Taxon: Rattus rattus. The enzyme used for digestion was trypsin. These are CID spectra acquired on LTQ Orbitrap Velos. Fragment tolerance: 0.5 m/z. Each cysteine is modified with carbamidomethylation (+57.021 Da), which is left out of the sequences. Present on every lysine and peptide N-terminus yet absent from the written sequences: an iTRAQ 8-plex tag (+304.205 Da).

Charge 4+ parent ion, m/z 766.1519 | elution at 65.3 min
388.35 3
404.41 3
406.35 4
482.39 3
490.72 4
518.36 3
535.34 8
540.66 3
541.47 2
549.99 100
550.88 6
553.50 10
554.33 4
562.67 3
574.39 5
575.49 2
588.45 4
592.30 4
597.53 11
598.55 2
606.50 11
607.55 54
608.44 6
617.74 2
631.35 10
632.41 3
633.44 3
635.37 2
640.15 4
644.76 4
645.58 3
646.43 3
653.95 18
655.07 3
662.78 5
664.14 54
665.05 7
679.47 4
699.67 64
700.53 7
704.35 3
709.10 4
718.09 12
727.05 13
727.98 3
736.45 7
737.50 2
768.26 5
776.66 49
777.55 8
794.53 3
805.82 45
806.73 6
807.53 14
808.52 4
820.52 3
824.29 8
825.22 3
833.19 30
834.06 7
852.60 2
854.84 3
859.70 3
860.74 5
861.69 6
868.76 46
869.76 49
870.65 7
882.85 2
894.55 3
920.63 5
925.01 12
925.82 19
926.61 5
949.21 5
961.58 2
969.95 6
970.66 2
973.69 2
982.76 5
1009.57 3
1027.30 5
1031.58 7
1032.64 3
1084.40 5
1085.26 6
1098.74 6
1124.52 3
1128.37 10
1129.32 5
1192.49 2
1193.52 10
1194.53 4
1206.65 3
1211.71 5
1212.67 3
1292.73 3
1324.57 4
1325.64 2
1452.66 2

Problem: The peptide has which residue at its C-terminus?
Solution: Arginine (R)

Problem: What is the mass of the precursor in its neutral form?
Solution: Evaluating 4 × (m/z − 1.00728) gives 3060.578 Da.

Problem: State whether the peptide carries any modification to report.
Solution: No, there is none to report.

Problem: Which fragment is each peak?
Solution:
- 1098.74: y7
- 549.99: y7^2
- 607.55: y8^2
- 664.14: y9^2
- 699.67: y10^2
- 805.82: y12^2
- 869.76: y13^2
- 925.82: y14^2
- 1128.37: y18^2
- 406.35: b1
- 535.34: b2
- 592.30: b3
- 736.45: b5
- 807.53: b6
- 894.55: b7
- 1009.57: b8
- 1124.52: b9
- 606.50: b10^2
- 1324.57: b11
- 1452.66: b12
- 727.05: b12^2
- 776.66: b13^2
- 833.19: b14^2
- 868.76: b15^2
- 925.01: b16^2
- 1193.52: b10-H2O
- 737.50: b5+i
- 808.52: b6+i
- 1194.53: b10-H2O+i
- 1325.64: b11+i

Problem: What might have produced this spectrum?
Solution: TEGSGASDDSLQVLALDPSKYGSR
Certainty: high, 99%